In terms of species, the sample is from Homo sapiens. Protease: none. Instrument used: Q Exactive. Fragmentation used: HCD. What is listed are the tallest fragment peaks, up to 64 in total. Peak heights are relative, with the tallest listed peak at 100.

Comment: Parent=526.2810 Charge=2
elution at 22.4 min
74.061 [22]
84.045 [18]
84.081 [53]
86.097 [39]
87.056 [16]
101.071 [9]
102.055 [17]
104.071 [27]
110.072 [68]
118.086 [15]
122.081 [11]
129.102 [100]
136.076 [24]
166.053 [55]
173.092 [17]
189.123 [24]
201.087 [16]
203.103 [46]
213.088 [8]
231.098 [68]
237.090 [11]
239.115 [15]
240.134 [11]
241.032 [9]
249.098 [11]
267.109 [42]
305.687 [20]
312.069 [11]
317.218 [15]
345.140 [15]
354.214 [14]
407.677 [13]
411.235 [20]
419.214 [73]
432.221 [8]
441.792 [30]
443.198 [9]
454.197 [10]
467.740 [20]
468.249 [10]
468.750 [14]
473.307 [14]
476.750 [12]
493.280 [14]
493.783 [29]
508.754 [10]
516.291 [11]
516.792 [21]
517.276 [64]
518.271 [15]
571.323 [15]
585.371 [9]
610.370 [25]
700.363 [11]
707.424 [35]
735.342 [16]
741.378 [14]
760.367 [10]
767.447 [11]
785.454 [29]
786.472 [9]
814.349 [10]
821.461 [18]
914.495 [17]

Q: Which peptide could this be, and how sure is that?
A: TENPHGVKAV (99%)

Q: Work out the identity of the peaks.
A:
231.098 b(2)
110.072 immonium H
517.276 prec-H2O^2
84.081 immonium K-NH3
203.103 a(2)
707.424 y(7)
610.370 y(6)
189.123 y(2)
74.061 a(1)
411.235 y(8)^2
305.687 y(6)^2
467.740 b(9)^2
821.461 y(8)
84.045 immonium E-H2O
102.055 immonium E
87.056 immonium N
735.342 b(7)
118.086 y(1)
317.218 y(3)
345.140 b(3)
354.214 y(7)^2
473.307 y(5)
213.088 b(2)-H2O
432.221 b(8)^2

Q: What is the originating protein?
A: Prolyl 3-hydroxylase 1 (P3H1, Q32P28), residues 655 to 664.

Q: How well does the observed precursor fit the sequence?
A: theoretical_mz=526.2802; error=+1.6 ppm.